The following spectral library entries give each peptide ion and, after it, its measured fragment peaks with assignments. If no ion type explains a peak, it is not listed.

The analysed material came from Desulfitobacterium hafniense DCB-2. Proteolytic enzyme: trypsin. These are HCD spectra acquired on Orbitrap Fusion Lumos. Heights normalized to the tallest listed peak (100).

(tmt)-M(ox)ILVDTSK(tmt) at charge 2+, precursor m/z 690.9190
230.172(43) = tag ion
376.279(13) = y1
377.209(10) = b1
426.295(16) = b2-CH4SO
462.299(2) = a2
463.312(10) = y2
490.294(3) = b2
539.380(19) = b3-CH4SO
547.335(1) = y3-NH3
564.361(26) = y3
603.380(3) = b3
638.450(10) = b4-CH4SO
658.919(100) = parent-CH4SO++
661.379(1) = y4-H2O
679.388(17) = y4
702.448(2) = b4
753.477(21) = b5-CH4SO
778.458(15) = y5
817.476(2) = b5
854.526(4) = b6-CH4SO
873.537(1) = y6-H2O
891.542(16) = y6
941.557(2) = b7-CH4SO
987.602(1) = y7-NH3
1004.627(10) = y7
Reliability: 0.99

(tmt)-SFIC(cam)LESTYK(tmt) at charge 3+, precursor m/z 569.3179
102.056(8) = imm E
120.082(2) = imm F
133.044(37) = imm C(cam)
136.077(24) = imm Y
161.094(4) = internal ST-CO
171.078(5) = internal ST-H2O
189.089(3) = internal ST
215.141(3) = internal LE-CO
230.172(33) = tag ion
243.136(6) = internal LE
246.129(10) = internal IC(cam)-CO
270.176(3) = y2++
274.125(4) = internal IC(cam)
289.210(3) = a1
317.205(18) = b1
359.253(2) = y1-NH3
376.280(73) = y1
403.168(2) = internal C(cam)LE
436.280(13) = a2
446.265(4) = b2-H2O
464.275(84) = b2
539.344(73) = y2
549.365(21) = a3
577.360(100) = b3
622.382(3) = y3-H2O
640.393(27) = y3
709.398(25) = a4
727.426(48) = y4
737.392(89) = b4
822.483(7) = a5
838.459(9) = y5-H2O
850.478(20) = b5
856.469(14) = y5
951.531(4) = a6
969.555(3) = y6
979.521(10) = b6
1048.544(5) = b7-H2O
1066.554(2) = b7
1149.592(1) = b8-H2O
Reliability: 0.99